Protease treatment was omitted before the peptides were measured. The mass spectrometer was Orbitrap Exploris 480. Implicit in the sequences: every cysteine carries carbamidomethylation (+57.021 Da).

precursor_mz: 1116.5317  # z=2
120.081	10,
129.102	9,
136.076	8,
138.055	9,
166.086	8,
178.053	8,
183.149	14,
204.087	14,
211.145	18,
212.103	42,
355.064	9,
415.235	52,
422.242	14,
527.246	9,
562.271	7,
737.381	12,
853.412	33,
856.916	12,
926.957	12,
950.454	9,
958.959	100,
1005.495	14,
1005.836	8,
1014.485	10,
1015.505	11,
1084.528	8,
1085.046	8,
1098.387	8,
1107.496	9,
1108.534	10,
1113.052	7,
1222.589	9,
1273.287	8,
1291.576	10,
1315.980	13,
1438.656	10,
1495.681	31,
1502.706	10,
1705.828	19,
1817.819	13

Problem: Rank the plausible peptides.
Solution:
1. SDIPNPIGSENSEKTTM[Oxidation]PLW 0.99

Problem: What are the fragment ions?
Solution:
mz,ion
415.235,y3
562.271,y4
1108.534,y9
1222.589,y10
1438.656,y12
1495.681,y13
1705.828,y15
853.412,y15^2+
958.959,y17^2+
1015.505,y18^2+
527.246,b5
737.381,b7
1817.819,b17
1014.485,b19^2+
926.957,y17-CH4SO^2+
950.454,y17-NH3^2+
1107.496,b11-NH3
1005.495,b19-H2O^2+
1084.528,parent-CH4SO^2+
183.149,IP-CO internal
211.145,IP internal
212.103,PN internal
422.242,IPNP internal